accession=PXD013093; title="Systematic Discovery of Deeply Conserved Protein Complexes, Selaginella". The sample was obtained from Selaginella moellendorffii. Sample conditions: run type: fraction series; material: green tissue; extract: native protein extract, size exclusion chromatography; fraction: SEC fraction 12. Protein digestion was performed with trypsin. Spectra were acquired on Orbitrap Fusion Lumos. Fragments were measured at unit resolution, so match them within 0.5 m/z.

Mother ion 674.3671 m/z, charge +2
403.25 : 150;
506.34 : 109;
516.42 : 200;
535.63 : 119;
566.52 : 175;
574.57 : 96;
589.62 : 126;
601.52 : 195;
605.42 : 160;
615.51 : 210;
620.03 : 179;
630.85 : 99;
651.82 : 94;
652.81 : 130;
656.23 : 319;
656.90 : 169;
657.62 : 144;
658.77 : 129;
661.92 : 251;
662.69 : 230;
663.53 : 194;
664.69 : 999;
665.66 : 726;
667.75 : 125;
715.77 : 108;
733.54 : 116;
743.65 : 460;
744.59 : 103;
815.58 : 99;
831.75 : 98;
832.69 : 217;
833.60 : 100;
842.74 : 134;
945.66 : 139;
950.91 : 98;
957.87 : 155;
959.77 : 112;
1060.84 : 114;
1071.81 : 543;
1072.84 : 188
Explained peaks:
mz,ion
403.25,y3
516.42,y4
615.51,y5
743.65,y6
842.74,y7
957.87,y8
1071.81,y9
506.34,b4
605.42,b5
733.54,b6
832.69,b7
945.66,b8
1060.84,b9
815.58,b7-NH3
744.59,y6 13C
833.60,b7 13C
1072.84,y9 13C
Call: YLNDVQVLDLR (prob. 0.99)
PTMs: none; Theoretical neutral mass: 1346.7194 Da; Cleavages seen: 8 of 10; Protein match: ACB domain-containing protein (SELMODRAFT_20979, D8SN17); Species: Selaginella moellendorffii